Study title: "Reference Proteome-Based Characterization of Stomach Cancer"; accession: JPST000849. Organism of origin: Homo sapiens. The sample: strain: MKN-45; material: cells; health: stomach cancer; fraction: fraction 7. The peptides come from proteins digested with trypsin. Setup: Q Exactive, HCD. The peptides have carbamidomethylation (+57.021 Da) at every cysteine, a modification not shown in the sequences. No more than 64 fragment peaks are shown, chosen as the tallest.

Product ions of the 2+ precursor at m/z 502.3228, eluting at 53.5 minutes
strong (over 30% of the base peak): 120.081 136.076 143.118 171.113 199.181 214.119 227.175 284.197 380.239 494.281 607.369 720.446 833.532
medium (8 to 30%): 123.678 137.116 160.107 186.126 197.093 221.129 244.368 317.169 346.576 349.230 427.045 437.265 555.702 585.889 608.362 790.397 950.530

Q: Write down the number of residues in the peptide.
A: Peptide length = 10 residues.

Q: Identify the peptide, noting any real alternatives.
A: AVILIGGPQK(+8) (0.99)

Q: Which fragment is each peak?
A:
* 607.37 = y6
* 171.11 = b2
* 494.28 = y5
* 284.20 = b3
* 143.12 = a2
* 720.45 = y7
* 833.53 = y8
* 199.18 = int(IL-CO)
* 380.24 = y3
* 227.18 = int(IL)
* 437.27 = y4
* 137.12 = y1-H2O

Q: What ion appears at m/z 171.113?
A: Identity of m/z 171.113: b2 - the first 2 residues (AV), charge 1+.